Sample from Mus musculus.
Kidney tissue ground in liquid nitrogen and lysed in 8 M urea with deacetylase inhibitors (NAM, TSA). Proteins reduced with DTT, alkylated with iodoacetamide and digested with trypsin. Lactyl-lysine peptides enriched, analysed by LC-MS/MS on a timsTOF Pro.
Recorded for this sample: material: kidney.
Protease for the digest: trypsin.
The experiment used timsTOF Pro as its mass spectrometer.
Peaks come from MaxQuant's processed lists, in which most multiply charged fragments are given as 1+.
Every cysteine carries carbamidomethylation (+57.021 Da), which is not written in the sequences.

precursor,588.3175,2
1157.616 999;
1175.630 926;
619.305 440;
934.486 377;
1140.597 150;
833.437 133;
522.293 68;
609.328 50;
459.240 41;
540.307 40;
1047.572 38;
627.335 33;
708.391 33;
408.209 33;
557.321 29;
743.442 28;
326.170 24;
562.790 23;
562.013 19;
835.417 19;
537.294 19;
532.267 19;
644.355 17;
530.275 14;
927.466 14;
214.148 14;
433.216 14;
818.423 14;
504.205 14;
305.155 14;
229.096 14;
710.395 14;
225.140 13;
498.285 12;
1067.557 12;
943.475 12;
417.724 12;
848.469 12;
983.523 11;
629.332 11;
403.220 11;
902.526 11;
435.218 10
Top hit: LQTK[hydroxyisobutyryl]SELDR (moderate); alternatively QLTK[hydroxyisobutyryl]SELDR (very weak)
The peaks leave doubt about the order of one residue pair.
Measured neutral mass: 1174.620 Da
Annotated peaks (best match):
| m/z | ion |
|---|---|
| 326.17 | b3-NH3 |
| 403.22 | internal-TK[hydroxyisobutyryl]S |
| 408.21 | y6-H2O++ |
| 459.24 | y7-NH3++ |
| 532.27 | y4 |
| 540.31 | b4-NH3 |
| 557.32 | b4 |
| 619.31 | y5 |
| 627.34 | b5-NH3 |
| 644.36 | b5 |
| 833.44 | y6 |
| 934.49 | y7 |
| 983.52 | b8-H2O |